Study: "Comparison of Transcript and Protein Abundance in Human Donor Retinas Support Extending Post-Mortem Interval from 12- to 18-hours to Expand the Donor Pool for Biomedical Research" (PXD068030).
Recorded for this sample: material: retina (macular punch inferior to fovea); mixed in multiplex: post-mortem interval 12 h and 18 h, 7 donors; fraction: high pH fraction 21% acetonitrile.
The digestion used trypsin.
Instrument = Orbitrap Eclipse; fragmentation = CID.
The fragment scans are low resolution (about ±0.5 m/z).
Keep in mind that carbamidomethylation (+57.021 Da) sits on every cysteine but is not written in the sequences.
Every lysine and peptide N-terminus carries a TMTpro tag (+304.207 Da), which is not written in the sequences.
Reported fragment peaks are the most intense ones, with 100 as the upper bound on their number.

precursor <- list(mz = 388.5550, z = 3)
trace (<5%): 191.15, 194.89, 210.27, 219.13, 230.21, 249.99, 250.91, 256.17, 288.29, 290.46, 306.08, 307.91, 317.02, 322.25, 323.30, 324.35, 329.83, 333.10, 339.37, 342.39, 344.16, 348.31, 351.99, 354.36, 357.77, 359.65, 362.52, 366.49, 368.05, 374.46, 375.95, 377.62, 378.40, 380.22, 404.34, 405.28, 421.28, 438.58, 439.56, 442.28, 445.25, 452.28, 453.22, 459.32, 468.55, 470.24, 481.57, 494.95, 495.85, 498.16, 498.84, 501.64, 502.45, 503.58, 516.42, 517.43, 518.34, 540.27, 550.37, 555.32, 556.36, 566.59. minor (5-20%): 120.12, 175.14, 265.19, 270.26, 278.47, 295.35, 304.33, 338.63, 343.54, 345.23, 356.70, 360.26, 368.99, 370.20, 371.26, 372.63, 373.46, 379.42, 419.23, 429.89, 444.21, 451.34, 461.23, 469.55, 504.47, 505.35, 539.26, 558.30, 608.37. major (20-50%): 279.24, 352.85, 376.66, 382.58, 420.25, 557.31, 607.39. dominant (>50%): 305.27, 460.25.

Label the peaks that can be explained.
120.12,immonium F
175.14,y1
270.26,y2-H2O or b2-H2O++
279.24,b2++
288.29,y2
304.33,y5++
352.85,b3++
371.26,y3-H2O
372.63,y6++
379.42,b4-H2O++
382.58,parent-H2O+++
420.25,b1
421.28,b1 isotope
460.25,y4
461.23,y4 isotope
539.26,b2-H2O
540.27,b2-H2O isotope
557.31,b2
558.30,b2 isotope
607.39,y5
608.37,y5 isotope

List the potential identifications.
#1 DHFATIR (confidence 99%)

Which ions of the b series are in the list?
b1, b2 and b3.

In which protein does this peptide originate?
Serine/threonine-protein kinase TAO2 (TAOK2, Q9UL54), residues 464 to 470.